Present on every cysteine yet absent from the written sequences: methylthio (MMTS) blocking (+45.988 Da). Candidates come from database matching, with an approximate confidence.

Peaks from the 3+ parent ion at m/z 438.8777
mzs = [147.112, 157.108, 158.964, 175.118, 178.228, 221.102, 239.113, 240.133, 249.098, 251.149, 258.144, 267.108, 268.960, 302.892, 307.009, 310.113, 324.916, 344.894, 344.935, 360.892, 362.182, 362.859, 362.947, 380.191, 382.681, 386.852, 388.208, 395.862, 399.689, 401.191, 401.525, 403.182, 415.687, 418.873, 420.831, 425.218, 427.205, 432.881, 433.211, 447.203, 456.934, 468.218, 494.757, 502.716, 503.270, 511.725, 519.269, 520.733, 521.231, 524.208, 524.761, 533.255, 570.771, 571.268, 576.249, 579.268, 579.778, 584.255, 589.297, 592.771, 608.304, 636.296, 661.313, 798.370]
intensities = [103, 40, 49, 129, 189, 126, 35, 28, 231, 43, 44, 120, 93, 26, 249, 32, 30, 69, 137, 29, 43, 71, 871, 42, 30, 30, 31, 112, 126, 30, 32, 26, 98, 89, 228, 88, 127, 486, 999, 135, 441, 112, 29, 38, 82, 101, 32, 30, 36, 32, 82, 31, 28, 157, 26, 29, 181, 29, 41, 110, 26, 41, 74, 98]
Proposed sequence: EHLHHQEEQK (confidence 0.99)
Molecular formula: C55H83N19O19
Calculated monoisotopic mass: 1313.6113 Da
Error: +0.0 ppm
Explained intensity: 24%
Bonds covered: 8 of 9
Protein match: Protein FAM193A (Fam193a, Q8CGI1)
Taxon: Mus musculus
Residues the ladder does not order: none
Assignments:
147.112: y(1)
239.113: a(2)
249.098: b(2)-H2O
251.149: int HL
258.144: y(2)-NH3
267.108: b(2)
362.182: b(3)-H2O
380.191: b(3)
382.681: b(6)-H2O^2+
388.208: int HLH
395.862: y(9)^3+
399.689: y(6)^2+
403.182: int HHQ
447.203: b(7)-H2O^2+
468.218: y(7)^2+
511.725: b(8)-H2O^2+
520.733: b(8)^2+
521.231: b(8)^2+ M+1
524.208: int HQEE
524.761: y(8)^2+
533.255: y(4)
576.249: b(9)-NH3^2+
636.296: b(5)-H2O
661.313: y(5)
798.370: y(6)

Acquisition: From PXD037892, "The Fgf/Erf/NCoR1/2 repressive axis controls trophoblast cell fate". The sample originates from Mus musculus. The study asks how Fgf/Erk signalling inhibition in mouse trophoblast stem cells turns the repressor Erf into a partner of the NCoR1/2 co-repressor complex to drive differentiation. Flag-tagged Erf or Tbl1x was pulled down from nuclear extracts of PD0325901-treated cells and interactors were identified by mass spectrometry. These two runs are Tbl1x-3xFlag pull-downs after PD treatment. Recorded for this sample: strain: TSGFP trophoblast stem cell line; material: trophoblast stem cells; genotype: Tbl1x-3xFlag overexpression; treatment: PD0325901; dose: 3 µM; extract: anti-FLAG co-immunoprecipitation of nuclear extract, on-bead digest; method: Orbitrap Fusion Lumos. Digestion enzyme: trypsin. These are HCD spectra.